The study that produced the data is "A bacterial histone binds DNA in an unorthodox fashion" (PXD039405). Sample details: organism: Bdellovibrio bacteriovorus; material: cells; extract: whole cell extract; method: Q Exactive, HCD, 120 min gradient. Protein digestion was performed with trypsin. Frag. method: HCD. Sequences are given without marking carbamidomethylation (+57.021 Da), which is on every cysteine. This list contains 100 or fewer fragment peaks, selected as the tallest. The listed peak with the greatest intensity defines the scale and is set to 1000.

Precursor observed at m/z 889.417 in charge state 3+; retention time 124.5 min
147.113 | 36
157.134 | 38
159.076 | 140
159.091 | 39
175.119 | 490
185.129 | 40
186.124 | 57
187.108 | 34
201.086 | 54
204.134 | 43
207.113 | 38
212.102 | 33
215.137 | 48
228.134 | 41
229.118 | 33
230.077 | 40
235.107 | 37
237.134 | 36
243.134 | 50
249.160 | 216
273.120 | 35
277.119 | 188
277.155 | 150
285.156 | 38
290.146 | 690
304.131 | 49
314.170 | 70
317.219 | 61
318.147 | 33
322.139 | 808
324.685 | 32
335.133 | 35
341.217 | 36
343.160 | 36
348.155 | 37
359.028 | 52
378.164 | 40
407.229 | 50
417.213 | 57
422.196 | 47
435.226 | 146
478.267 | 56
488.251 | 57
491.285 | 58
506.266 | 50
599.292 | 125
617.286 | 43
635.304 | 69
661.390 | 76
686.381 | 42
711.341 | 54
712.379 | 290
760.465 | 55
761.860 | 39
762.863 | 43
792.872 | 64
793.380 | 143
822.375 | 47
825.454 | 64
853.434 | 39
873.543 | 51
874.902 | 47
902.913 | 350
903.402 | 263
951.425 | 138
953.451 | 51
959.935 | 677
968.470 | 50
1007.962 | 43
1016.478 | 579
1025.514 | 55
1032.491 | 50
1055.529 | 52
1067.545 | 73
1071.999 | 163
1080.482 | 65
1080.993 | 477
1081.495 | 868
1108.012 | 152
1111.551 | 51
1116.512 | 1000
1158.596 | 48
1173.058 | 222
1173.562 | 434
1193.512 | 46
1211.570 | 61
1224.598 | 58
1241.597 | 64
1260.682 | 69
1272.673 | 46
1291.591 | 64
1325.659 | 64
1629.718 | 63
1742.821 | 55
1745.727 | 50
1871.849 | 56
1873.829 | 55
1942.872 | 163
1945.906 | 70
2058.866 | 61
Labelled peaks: 1116.512 = y19 2+, 1081.495 = y18 2+ isotope, 322.139 = b3, 290.146 = y2, 959.935 = y16 2+, 1016.478 = y17 2+, 175.119 = y1, 1080.993 = y18 2+, 1173.562 = y20 2+ isotope, 902.913 = y15 2+, 1173.058 = y20 2+, 249.160 = internal-YL-CO, 1071.999 = y18-H2O 2+, 1108.012 = y19-NH3 2+, 277.155 = internal-YL, 435.226 = b4, 159.076 = b2, 951.425 = y8, 314.170 = internal-LAE, 635.304 = b6, 1080.482 = y9, 792.872 = y13 2+, 488.251 = b5-H2O, 417.213 = b4-H2O, 478.267 = a5, 711.341 = y12 2+, 201.086 = internal-AE, 407.229 = a4, 243.134 = internal-EI, 506.266 = b5, 304.131 = b3-H2O, 215.137 = internal-EI-CO, 822.375 = y7, 617.286 = b6-H2O, 1007.962 = y17-NH3 2+, 228.134 = internal-IN, 185.129 = internal-LA, 157.134 = internal-LA-CO, 285.156 = internal-ING, 207.113 = internal-AY-CO, 235.107 = internal-AY, 273.120 = y2-NH3, 335.133 = internal-NGY, 229.118 = internal-VE
Candidate: SAYLAEINGYYLVEEEGFRGDDR
P(correct): 99%
Close rivals: none
Modifications: none; Molecular formula: C118H172N30O41; Calculated monoisotopic mass: 2665.2296 Da; Intensity explained: 71%; From protein: ASP external chaperone domain-containing protein (Bd0375, Q6MQT5); Position in protein: 128-150; Stretches of unproven order: S1-A2, G9-Y10, L12-E14, G17-D21